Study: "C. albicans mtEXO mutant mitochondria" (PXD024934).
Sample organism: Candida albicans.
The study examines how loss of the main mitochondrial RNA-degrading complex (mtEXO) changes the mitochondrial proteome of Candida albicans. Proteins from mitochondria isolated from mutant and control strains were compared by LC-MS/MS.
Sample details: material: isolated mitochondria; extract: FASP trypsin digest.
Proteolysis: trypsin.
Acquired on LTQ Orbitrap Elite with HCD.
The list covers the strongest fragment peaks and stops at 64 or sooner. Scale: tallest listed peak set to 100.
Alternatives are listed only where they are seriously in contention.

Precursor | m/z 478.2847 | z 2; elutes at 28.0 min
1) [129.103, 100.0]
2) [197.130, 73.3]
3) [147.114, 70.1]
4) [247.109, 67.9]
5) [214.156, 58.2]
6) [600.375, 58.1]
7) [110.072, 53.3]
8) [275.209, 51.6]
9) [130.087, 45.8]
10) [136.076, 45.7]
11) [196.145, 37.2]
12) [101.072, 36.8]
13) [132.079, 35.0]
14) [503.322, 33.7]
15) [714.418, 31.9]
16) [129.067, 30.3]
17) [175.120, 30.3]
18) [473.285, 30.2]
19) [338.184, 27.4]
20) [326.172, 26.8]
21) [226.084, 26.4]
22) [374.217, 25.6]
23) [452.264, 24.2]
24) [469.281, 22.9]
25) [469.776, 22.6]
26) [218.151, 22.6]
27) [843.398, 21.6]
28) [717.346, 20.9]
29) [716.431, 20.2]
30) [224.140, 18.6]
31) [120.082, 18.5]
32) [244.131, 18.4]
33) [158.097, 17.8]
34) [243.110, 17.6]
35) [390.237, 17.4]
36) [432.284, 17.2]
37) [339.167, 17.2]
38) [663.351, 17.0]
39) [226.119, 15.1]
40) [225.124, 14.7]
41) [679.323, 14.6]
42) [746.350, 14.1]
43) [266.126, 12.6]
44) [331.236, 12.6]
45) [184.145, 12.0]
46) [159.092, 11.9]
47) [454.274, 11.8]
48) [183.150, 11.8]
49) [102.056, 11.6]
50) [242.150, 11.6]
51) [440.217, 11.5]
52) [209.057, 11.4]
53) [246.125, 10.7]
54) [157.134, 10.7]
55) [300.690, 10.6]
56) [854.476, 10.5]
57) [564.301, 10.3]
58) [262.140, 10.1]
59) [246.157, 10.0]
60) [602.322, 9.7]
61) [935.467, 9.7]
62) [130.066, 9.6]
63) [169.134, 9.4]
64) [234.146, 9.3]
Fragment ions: 101.072 a1; 129.103 y1-H2O; 130.087 y1-NH3; 147.114 y1; 214.156 a2; 224.140 b2-H2O; 225.124 b2-NH3; 242.150 b2; 275.209 y2; 300.690 y5^2; 326.172 internal-PLD; 338.184 b3-H2O; 339.167 b3-NH3; 390.237 y3; 440.217 internal-NPLD; 469.281 precursor-H2O^2; 469.776 precursor-NH3^2; 503.322 y4; 600.375 y5; 663.351 b6-H2O; 714.418 y6
Sequences that fit:
1. QINPLDKK	99%
Formula: C42H74N12O13 | Monoisotopic mass: 954.5498 Da | Precursor mass error: +5.2 ppm | Intensity explained: 44% | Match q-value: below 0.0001 | Taxon: Candida albicans | Precursor neutral mass: 954.555 Da | Residues the ladder does not order: Q1-I2